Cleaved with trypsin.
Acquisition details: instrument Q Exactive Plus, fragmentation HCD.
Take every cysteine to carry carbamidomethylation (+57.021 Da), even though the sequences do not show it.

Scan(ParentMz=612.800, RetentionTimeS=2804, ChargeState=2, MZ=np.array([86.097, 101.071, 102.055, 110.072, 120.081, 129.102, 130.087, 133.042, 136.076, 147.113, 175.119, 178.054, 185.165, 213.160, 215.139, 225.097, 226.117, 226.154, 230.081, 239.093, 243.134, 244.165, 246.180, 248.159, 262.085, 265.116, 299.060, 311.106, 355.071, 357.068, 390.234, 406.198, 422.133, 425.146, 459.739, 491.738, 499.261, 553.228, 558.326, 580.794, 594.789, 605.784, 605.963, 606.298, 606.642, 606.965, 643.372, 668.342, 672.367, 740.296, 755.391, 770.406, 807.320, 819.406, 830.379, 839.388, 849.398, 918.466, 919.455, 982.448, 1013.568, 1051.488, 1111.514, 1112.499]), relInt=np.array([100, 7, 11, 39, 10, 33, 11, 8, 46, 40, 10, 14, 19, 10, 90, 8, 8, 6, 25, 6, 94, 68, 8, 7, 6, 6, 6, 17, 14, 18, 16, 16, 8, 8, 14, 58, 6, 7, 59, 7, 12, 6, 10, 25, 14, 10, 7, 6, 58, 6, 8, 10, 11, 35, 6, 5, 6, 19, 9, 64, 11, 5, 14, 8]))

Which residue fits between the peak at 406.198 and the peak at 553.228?
That is a gap of 147.030, so it matches methionine (M) with oxidation (residue mass 147.035).

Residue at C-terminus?
K, that is, lysine.

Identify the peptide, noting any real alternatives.
* LEYM[Oxidation]NPAGSVK (confidence 99%)

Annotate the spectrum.
86.097 -> imm L/I | 243.134 -> b2 | 215.139 -> a2 | 558.326 -> y6 | 672.367 -> y7 | 491.738 -> y9(2+) | 136.076 -> imm Y | 147.113 -> y1 | 819.406 -> y8 | 129.102 -> y1-18 | 918.466 -> y9-64 | 311.106 -> YM[Oxidation] internal | 390.234 -> y4 | 406.198 -> b3 | 1111.514 -> y10 | 459.739 -> y9-64(2+) | 130.087 -> y1-17 | 102.055 -> imm E | 246.180 -> y2 | 425.146 -> YM[Oxidation]N internal | 226.117 -> PAG internal | 553.228 -> b4 | 262.085 -> M[Oxidation]N internal

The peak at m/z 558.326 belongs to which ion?
m/z 558.326 is labelled y6, which refers to the last 6 residues (PAGSVK), charge 1+.

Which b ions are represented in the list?
b2, b3 and b4.

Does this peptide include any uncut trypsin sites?
None.

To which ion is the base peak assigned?
m/z 86.097 is due to imm L/I, that is, the immonium ion of leucine or isoleucine.